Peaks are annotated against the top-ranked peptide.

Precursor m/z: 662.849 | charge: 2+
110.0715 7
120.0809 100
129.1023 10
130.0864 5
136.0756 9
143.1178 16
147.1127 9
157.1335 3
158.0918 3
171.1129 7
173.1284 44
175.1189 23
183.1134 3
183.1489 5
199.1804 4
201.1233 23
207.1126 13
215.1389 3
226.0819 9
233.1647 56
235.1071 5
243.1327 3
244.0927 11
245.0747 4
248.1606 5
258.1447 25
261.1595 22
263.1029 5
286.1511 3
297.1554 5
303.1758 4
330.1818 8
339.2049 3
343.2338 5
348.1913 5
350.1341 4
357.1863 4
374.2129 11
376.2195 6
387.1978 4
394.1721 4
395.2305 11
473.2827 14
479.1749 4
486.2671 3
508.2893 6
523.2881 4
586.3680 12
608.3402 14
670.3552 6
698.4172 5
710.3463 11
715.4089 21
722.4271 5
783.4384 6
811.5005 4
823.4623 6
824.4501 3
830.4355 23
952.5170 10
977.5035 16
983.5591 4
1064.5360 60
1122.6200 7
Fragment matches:
175.12,y1 +R
303.18,y2 +Q
374.21,y3 +A
473.28,y4 +V
586.37,y5 +I
715.41,y6 +E
830.44,y7 +D
977.50,y8 +F
1064.54,y9 +S
261.16,b2 +FL
348.19,b3 +S
158.09,y1-NH3
286.15,y2-NH3
357.19,y3-NH3
330.18,b3-H2O
233.16,a2
143.12,int(VA-CO)
171.11,int(VA)
173.13,int(LS-CO)
183.11,int(LS-H2O)
201.12,int(LS)
207.11,int(SF-CO)
215.14,int(EI-CO)
235.11,int(SF)
243.13,int(EI)
245.07,int(DE)
263.10,int(FD)
350.13,int(SFD)
479.17,int(SFDE)
120.08,F immonium
Likeliest peptide: FLSFDEIVAQR, confident
Elemental formula: C61H93N15O18
Calculated mass: 1323.6823 Da
Share of listed intensity explained: 69%
Cleavages seen: 9 of 10
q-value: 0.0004
Taxon: Spodoptera frugiperda
Order taken from the database: F1-L2

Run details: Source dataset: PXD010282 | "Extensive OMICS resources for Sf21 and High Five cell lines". Organisms in this study: Spodoptera frugiperda and Trichoplusia ni. Conditions of this sample: strain: Sf21; material: cells; extract: tryptic peptides, high pH reversed-phase prefractionated; method: MaxQuant Andromeda peak list, HCD FTMS. Protease used: trypsin. Fragment m/z values are singly charged equivalents where a charge could be assigned, and as recorded otherwise.